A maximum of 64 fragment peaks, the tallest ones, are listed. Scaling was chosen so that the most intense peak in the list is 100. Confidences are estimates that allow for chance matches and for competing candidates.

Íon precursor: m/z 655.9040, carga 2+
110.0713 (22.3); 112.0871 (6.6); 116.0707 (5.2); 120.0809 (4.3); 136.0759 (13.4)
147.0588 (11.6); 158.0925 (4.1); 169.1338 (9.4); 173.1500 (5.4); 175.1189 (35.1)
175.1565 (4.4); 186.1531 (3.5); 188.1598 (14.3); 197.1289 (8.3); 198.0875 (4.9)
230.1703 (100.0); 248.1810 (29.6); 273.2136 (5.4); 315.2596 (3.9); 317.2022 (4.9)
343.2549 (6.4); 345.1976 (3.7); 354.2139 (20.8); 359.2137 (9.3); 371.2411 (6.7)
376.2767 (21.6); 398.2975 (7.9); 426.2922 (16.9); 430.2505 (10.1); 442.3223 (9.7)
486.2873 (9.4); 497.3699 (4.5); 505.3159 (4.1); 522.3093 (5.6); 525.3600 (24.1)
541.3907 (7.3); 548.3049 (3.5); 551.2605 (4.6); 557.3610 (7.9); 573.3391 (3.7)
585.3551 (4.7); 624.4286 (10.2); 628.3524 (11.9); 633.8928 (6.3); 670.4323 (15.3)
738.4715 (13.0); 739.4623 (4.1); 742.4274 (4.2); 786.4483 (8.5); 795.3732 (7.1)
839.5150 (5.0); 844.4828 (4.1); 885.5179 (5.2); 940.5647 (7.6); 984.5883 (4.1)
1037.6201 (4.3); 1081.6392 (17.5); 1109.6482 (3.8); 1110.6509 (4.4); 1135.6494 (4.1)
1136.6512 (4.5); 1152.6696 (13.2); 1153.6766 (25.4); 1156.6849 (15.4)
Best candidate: [TMT6plex]-PVVVNTTPVR 0.99
Mods: a TMT 6/10/11-plex tag on the N-terminus; Calculated monoisotopic mass: 1309.7921 Da; Precursor error: +1.0 ppm; Bonds covered: 9 of 9; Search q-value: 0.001; From protein: Protein lin-54 homolog (LIN54, Q6MZP7); Protein positions: 392-401; Species: Homo sapiens
What each peak is:
110.0713 (22.3) = unassigned; 112.0871 (6.6) = imm(R-NH3); 116.0707 (5.2) = unassigned; 120.0809 (4.3) = unassigned; 136.0759 (13.4) = unassigned
147.0588 (11.6) = unassigned; 158.0925 (4.1) = y1-NH3; 169.1338 (9.4) = unassigned; 173.1500 (5.4) = unassigned; 175.1189 (35.1) = y1
175.1565 (4.4) = unassigned; 186.1531 (3.5) = unassigned; 188.1598 (14.3) = unassigned; 197.1289 (8.3) = unassigned; 198.0875 (4.9) = unassigned
230.1703 (100.0) = cleaved tag; 248.1810 (29.6) = unassigned; 273.2136 (5.4) = unassigned; 315.2596 (3.9) = unassigned; 317.2022 (4.9) = unassigned
343.2549 (6.4) = unassigned; 345.1976 (3.7) = unassigned; 354.2139 (20.8) = y3-NH3; 359.2137 (9.3) = unassigned; 371.2411 (6.7) = y3
376.2767 (21.6) = unassigned; 398.2975 (7.9) = a2; 426.2922 (16.9) = b2; 430.2505 (10.1) = unassigned; 442.3223 (9.7) = unassigned
486.2873 (9.4) = unassigned; 497.3699 (4.5) = a3; 505.3159 (4.1) = unassigned; 522.3093 (5.6) = unassigned; 525.3600 (24.1) = b3
541.3907 (7.3) = unassigned; 548.3049 (3.5) = unassigned; 551.2605 (4.6) = unassigned; 557.3610 (7.9) = unassigned; 573.3391 (3.7) = y5
585.3551 (4.7) = unassigned; 624.4286 (10.2) = b4; 628.3524 (11.9) = unassigned; 633.8928 (6.3) = unassigned; 670.4323 (15.3) = unassigned
738.4715 (13.0) = b5; 739.4623 (4.1) = unassigned; 742.4274 (4.2) = unassigned; 786.4483 (8.5) = y7; 795.3732 (7.1) = unassigned
839.5150 (5.0) = b6; 844.4828 (4.1) = unassigned; 885.5179 (5.2) = y8; 940.5647 (7.6) = b7; 984.5883 (4.1) = y9
1037.6201 (4.3) = b8; 1081.6392 (17.5) = unassigned; 1109.6482 (3.8) = unassigned; 1110.6509 (4.4) = unassigned; 1135.6494 (4.1) = unassigned
1136.6512 (4.5) = unassigned; 1152.6696 (13.2) = unassigned; 1153.6766 (25.4) = unassigned; 1156.6849 (15.4) = unassigned

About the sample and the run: Sampled organism(s): Homo sapiens. Recorded for this sample: strain: HUDEP2; material: cells; mixed conditions: wild type and HBB knockout. The enzyme used for digestion was trypsin. MS2 spectra: HCD, acquired on LTQ Orbitrap.